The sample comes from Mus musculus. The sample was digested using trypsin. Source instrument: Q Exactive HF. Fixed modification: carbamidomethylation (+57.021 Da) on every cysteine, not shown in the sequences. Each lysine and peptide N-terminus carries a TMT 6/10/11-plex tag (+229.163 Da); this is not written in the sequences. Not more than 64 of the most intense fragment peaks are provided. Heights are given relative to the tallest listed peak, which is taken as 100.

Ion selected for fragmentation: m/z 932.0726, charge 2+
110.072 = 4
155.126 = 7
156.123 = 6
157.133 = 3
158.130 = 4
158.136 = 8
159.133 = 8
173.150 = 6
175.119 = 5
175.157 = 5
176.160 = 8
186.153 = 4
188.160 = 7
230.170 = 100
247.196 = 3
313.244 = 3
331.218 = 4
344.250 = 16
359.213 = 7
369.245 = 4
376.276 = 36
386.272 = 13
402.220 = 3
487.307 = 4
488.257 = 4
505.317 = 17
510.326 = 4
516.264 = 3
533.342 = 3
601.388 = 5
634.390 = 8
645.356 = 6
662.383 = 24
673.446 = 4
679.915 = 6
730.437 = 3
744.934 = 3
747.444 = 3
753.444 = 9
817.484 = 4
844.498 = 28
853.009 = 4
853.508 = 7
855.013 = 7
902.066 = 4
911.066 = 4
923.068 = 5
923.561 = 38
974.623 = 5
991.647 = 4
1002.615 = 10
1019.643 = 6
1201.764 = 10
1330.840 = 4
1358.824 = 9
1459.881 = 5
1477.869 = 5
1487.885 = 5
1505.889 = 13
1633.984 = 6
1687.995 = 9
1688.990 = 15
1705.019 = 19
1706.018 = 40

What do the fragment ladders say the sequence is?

A precursor at m/z 932.0726 with charge 2+ means a neutral mass of 1862.131 Da.

y-ion series, C-terminus onward, starting at 19.018 (water plus a proton):
y1 376.276: +357.258 = K(+229.16)
y2 505.317: +129.041 = E
y4 747.444: +242.127 = a gap that may be E + L/I (this step gives no order)
y5 844.498: +97.054 = P
y6 1201.764: +357.266 = K(+229.16)
y8 1477.869: +276.105 = a gap that may be E + F (this step gives no order)
Step from the last y ion to MH+: 385.27 = R with the terminal +229.16

b ions in order from the N-terminus, measured from a proton (1.007):
b1 386.272: +385.265 = R with the terminal +229.16
b2 533.342: +147.070 = F
b3 662.383: +129.041 = E
b4 1019.643: +357.260 = K(+229.16)
b 1358.824: +339.181 = unidentified residues
Final b -> MH+ less water: 486.30 = a gap that may be E + K(+229.16) (this step gives no order)

Result: RFEKP[242.127]EK, incomplete where a mass is shown.

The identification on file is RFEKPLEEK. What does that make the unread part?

242.127: LE, 242.127 by calculation
Peptide mass: 1862.123 Da (calculated).

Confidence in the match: confident
Matched peaks: 230.170 [tag ion]; 376.276 [y1]; 386.272 [b1]; 487.307 [y2-H2O]; 505.317 [y2]; 510.326 [b4++]; 533.342 [b2]; 601.388 [y6++]; 634.390 [a3]; 645.356 [b3-NH3]; 662.383 [b3]; 679.915 [b7++]; 730.437 [y8-H2O++]; 747.444 [y4]; 844.498 [y5]; 923.068 [precursor-H2O++]; 923.561 [precursor-NH3++]; 991.647 [a4]; 1002.615 [b4-NH3]; 1019.643 [b4]; 1201.764 [y6]; 1358.824 [b7]; 1477.869 [y8]